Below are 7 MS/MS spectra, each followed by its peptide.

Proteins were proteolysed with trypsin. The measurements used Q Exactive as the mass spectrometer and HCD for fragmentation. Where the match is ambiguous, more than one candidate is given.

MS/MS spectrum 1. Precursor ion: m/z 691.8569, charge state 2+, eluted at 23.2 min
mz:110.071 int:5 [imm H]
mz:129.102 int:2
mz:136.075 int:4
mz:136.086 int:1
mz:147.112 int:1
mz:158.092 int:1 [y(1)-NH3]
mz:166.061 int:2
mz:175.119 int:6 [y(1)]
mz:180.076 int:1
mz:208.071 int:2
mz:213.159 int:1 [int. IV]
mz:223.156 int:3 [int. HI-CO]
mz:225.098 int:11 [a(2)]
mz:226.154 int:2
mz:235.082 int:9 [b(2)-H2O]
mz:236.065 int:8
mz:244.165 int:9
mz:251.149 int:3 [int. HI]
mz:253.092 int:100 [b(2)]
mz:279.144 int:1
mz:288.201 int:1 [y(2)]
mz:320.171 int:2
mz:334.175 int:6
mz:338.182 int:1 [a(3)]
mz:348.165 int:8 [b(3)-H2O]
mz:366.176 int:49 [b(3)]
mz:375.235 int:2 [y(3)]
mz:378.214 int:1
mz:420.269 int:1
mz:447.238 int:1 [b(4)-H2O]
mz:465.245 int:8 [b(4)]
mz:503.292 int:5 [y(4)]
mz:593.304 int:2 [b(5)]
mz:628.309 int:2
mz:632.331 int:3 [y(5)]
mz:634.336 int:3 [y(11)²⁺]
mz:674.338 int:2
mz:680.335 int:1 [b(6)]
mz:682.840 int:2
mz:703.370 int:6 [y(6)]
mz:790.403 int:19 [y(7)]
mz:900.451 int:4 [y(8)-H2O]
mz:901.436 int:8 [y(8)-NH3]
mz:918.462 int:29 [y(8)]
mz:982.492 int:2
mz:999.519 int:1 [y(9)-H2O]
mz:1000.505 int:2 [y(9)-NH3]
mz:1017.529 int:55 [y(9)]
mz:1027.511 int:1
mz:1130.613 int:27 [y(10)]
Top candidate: DHIVQSAEQSLR
P(correct): 99%
Mods: none
Intensity explained: 88%
Cleavages seen: 11 of 11
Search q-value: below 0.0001

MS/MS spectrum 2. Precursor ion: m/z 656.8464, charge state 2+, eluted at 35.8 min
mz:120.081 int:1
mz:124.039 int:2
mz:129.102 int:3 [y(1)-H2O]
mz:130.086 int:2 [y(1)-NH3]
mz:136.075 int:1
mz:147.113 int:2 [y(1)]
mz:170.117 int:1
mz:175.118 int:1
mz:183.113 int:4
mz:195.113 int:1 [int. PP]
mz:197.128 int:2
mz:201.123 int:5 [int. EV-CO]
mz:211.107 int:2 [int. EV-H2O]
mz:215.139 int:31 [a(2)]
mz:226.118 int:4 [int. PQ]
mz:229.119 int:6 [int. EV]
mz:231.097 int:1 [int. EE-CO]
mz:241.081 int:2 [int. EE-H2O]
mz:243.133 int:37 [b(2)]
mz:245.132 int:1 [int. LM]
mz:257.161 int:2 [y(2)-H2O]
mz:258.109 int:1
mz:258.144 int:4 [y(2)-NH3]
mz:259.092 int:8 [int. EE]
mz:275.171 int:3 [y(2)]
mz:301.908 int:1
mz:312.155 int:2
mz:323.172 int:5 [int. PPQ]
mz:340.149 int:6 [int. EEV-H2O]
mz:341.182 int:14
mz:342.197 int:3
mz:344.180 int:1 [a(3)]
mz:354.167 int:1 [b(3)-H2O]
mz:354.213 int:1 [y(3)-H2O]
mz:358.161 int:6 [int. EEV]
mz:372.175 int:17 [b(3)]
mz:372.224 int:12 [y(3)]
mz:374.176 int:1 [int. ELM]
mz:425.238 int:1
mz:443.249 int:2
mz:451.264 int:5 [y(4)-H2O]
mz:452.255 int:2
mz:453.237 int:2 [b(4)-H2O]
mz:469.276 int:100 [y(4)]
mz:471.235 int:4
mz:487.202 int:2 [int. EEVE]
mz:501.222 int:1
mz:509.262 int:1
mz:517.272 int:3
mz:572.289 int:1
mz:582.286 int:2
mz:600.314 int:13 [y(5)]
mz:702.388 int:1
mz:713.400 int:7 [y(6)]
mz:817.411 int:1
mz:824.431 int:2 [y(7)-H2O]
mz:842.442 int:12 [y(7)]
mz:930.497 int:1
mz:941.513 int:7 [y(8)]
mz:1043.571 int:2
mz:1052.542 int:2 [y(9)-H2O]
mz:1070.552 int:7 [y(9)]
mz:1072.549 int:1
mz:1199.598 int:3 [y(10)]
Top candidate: IEEVELMPPQK
P(correct): 99%
Mods: none
Intensity explained: 85%
Cleavages seen: 10 of 10
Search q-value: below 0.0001

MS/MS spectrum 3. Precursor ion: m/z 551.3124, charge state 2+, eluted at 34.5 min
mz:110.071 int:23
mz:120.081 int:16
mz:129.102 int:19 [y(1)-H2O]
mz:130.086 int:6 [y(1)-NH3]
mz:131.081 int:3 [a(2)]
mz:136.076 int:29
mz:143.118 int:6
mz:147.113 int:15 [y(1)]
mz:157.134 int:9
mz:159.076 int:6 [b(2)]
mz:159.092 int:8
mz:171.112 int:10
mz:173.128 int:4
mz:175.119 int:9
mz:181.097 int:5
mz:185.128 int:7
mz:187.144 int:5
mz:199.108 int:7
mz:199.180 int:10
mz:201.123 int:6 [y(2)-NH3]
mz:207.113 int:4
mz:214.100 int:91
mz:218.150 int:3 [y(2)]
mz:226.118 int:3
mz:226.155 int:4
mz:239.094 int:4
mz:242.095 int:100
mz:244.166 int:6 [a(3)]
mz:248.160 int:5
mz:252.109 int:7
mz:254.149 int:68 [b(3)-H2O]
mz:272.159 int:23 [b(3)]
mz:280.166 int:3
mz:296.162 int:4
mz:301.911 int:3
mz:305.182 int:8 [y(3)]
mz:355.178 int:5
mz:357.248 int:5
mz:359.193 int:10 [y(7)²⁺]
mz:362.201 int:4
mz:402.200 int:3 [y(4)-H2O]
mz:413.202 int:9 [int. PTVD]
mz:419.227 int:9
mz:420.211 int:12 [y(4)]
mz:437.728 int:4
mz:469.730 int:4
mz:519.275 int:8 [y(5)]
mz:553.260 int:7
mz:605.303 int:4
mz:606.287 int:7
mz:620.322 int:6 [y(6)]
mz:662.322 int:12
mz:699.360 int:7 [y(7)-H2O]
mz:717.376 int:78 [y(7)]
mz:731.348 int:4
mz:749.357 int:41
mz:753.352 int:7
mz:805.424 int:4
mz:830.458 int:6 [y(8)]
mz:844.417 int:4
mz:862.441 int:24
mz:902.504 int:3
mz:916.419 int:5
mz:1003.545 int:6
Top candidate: ASLIPTVDSAK
P(correct): 99%
Mods: none
Intensity explained: 36%
Cleavages seen: 9 of 10
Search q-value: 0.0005

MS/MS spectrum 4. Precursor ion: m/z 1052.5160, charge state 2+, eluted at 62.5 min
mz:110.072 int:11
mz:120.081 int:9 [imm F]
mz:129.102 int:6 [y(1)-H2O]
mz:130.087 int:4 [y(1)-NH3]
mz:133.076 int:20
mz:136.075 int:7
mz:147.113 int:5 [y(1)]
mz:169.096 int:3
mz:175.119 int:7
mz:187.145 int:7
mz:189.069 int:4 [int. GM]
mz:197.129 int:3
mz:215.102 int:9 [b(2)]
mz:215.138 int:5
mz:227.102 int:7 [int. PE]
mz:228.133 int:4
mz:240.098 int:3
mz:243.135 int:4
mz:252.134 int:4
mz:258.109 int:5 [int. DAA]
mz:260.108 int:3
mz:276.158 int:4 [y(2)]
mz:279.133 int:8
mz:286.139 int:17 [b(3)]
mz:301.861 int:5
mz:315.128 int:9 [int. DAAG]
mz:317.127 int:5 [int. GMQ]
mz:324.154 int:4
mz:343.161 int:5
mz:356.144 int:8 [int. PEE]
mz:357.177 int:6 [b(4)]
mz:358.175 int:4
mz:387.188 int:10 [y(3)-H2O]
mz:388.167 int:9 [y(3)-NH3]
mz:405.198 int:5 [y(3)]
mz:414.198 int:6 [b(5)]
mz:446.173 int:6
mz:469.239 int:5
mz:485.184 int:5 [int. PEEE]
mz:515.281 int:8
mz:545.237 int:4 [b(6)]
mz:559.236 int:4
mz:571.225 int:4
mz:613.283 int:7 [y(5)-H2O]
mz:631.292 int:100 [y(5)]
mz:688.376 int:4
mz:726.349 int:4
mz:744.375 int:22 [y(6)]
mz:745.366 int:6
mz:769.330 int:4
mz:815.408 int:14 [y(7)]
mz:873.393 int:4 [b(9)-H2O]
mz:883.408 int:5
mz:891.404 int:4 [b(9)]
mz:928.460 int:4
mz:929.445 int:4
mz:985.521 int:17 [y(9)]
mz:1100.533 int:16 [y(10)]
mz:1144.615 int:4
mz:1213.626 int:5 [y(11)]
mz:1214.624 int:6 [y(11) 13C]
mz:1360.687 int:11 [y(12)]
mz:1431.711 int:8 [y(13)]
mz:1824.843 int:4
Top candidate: VDAAGMQAFIDGLALPEEEK
P(correct): 99%
Mods: none
Intensity explained: 67%
Cleavages seen: 16 of 19
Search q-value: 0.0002

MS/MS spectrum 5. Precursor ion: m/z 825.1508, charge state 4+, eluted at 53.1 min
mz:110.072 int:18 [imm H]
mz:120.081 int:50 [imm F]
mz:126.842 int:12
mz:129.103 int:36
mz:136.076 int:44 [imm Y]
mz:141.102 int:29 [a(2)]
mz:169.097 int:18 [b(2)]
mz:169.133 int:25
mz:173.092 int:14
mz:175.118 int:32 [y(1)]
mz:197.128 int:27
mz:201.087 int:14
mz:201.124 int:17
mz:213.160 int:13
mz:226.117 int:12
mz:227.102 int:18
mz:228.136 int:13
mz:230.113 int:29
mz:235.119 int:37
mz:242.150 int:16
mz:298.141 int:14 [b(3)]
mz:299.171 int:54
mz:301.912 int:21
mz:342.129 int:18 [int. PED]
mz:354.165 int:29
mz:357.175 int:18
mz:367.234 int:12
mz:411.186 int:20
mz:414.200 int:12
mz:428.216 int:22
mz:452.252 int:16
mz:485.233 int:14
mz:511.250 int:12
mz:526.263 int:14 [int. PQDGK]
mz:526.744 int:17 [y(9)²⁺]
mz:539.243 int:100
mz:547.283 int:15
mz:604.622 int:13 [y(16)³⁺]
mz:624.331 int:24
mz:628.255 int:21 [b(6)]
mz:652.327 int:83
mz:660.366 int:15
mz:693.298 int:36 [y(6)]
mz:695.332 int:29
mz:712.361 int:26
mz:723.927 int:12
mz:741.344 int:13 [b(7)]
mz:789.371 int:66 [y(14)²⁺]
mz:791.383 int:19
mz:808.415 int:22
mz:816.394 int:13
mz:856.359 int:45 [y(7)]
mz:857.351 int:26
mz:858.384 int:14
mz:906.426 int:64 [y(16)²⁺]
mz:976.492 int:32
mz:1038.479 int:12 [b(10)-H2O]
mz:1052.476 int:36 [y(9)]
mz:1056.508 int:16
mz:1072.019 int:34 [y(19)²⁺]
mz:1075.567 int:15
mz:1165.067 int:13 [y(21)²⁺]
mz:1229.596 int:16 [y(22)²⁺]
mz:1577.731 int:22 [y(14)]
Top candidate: APEDSQLVESVFALPHPQDGKPVYGMSQDR
P(correct): 90%
Mods: none
Intensity explained: 40%
Cleavages seen: 13 of 29
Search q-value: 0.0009

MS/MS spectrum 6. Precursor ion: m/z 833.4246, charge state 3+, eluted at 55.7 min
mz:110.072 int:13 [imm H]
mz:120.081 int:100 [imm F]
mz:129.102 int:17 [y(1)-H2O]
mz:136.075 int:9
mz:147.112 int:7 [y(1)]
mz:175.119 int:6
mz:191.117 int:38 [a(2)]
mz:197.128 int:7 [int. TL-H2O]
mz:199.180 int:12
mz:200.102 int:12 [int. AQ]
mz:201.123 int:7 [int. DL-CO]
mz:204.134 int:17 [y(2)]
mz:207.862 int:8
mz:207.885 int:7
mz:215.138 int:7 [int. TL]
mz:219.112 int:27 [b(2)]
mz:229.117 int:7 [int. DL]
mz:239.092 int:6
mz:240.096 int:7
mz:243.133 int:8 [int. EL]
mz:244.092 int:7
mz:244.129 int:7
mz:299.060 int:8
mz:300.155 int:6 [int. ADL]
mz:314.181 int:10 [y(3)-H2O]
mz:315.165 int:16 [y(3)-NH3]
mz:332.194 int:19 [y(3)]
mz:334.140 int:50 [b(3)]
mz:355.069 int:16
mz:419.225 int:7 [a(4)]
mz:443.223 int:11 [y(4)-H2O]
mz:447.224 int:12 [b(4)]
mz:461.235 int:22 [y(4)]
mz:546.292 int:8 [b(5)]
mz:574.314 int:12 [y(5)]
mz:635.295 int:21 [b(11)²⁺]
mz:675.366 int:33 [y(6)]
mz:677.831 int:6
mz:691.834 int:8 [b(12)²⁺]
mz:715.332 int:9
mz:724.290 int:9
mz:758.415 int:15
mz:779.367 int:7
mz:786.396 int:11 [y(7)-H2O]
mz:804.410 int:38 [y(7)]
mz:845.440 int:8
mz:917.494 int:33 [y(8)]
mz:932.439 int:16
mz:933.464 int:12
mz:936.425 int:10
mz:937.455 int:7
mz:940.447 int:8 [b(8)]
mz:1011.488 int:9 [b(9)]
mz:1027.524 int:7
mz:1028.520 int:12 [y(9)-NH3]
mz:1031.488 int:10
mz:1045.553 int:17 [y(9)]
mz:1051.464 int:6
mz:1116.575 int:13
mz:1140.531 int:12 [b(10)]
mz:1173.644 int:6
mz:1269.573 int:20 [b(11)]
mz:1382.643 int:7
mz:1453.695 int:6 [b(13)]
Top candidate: FADLVEQHAEELAQLETLEQGK
P(correct): 90%
Mods: none
Intensity explained: 73%
Cleavages seen: 18 of 21
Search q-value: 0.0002

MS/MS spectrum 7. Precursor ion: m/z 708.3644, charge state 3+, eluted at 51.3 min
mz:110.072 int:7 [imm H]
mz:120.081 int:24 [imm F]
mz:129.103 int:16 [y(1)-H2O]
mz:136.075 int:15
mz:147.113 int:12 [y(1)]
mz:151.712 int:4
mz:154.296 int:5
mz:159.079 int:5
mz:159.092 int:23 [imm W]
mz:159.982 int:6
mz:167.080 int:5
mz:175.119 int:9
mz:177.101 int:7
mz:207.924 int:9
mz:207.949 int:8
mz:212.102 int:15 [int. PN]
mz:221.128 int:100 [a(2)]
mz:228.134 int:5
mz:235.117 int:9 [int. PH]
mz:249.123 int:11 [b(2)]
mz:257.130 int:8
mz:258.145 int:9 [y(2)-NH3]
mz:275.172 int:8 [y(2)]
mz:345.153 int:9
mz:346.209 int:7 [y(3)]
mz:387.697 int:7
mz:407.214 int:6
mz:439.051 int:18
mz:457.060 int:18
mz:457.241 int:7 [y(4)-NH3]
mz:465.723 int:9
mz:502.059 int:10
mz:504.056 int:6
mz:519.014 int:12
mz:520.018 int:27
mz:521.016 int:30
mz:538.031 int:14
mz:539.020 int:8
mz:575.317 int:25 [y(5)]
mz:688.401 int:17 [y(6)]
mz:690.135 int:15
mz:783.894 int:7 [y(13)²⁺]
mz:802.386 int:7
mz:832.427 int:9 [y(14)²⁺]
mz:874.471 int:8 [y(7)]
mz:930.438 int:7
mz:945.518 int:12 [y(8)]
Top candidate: TFPNPHNEIQAWLTQAQK
P(correct): 99%
Mods: none
Intensity explained: 53%
Cleavages seen: 10 of 17
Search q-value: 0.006